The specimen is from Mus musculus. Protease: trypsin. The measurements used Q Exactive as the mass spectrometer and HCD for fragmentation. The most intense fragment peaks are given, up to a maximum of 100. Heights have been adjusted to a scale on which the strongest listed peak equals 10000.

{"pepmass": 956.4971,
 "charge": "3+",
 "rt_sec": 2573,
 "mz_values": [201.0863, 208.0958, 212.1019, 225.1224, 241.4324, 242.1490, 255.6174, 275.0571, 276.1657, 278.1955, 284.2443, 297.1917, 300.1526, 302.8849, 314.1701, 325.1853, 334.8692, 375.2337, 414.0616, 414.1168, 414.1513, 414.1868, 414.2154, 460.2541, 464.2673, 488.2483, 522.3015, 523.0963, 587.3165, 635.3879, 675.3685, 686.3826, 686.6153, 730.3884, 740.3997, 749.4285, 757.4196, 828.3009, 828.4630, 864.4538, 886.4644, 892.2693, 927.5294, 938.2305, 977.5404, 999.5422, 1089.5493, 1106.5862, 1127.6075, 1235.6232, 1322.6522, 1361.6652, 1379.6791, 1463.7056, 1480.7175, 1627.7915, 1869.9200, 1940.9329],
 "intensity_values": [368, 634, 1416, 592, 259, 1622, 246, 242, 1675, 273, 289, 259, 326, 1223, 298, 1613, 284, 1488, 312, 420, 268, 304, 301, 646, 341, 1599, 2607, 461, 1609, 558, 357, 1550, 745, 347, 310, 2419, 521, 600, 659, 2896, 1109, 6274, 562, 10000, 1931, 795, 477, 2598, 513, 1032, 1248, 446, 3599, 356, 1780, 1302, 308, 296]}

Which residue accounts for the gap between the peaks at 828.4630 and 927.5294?
Between the peaks lies a gap of 99.0664, matching valine (V), for which the residue mass is 99.0684.

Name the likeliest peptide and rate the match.
LQPNLYVVAELFTGSEELDNIFVTR (confidence 0.99)

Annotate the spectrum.
201.0863 AE internal
212.1019 PN internal
225.1224 b2-NH3
242.1490 b2
276.1657 y2
300.1526 VAE internal
314.1701 AEL internal
325.1853 PNL internal
375.2337 y3
488.2483 PNLY internal
522.3015 y4
587.3165 PNLYV internal
635.3879 y5
686.3826 PNLYVV internal
749.4285 y6
828.4630 b7
864.4538 y7
927.5294 b8
977.5404 y8
1089.5493 y9-NH3
1106.5862 y9
1127.6075 b10
1235.6232 y10
1322.6522 y11
1361.6652 y12-H2O
1379.6791 y12
1463.7056 y13-NH3
1480.7175 y13
1627.7915 y14
1869.9200 y16

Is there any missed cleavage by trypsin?
Missed sites: 0.